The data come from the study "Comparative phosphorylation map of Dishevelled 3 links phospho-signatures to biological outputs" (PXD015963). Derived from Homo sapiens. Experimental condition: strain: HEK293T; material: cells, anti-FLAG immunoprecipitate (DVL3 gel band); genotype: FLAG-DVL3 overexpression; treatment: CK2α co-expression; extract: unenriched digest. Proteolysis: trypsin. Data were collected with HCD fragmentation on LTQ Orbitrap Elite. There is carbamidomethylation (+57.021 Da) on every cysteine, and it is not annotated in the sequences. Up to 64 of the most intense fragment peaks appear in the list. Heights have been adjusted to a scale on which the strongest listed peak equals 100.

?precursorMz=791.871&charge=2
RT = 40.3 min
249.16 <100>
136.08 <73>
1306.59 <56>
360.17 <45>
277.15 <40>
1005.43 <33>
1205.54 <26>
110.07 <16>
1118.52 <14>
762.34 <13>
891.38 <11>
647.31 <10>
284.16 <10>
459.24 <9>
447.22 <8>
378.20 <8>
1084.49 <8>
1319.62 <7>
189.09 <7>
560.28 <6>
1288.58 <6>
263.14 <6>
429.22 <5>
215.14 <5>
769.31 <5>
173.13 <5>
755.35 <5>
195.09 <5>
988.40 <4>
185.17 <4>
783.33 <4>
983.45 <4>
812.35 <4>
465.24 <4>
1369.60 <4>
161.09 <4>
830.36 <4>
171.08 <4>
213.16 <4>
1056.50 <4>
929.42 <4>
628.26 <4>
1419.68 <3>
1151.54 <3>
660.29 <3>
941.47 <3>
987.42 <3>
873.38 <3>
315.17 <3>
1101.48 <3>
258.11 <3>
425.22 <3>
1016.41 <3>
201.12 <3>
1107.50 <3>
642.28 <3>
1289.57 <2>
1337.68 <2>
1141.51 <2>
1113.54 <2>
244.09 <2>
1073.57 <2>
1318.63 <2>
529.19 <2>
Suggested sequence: YITSLNEDSTVHGF
ID confidence: 99%
Modified residues: none
Elemental formula: C70H103N17O25
Monoisotopic mass: 1581.7311 Da
Intensity explained: 82%
Bonds covered: 11 of 13
From protein: C-1-tetrahydrofolate synthase, cytoplasmic (MTHFD1, P11586)
Organism: Homo sapiens
Measured neutral mass: 1581.727 Da
Ion assignments: y3 360.17; y4 459.24; y5 560.28; y6 647.31; y7 762.34; y8 891.38; y9 1005.43; y10 1118.52; y11 1205.54; y12 1306.59; y13 1419.68; b2 277.15; b3 378.20; b4 465.24; y8-H2O 873.38; y9-H2O 987.42; y9-NH3 988.40; y10-NH3 1101.48; y12-H2O 1288.58; y12-NH3 1289.57; b4-H2O 447.22; b10-NH3 1107.50; a2 249.16; int. TS-CO 161.09; int. TS-H2O 171.08; int. SL-CO 173.13; int. TS 189.09; int. HG 195.09; int. SL 201.12; int. IT 215.14; int. NE 244.09; int. SLN 315.17; int. STVH 425.22; Imm-H 110.07; Imm-Y 136.08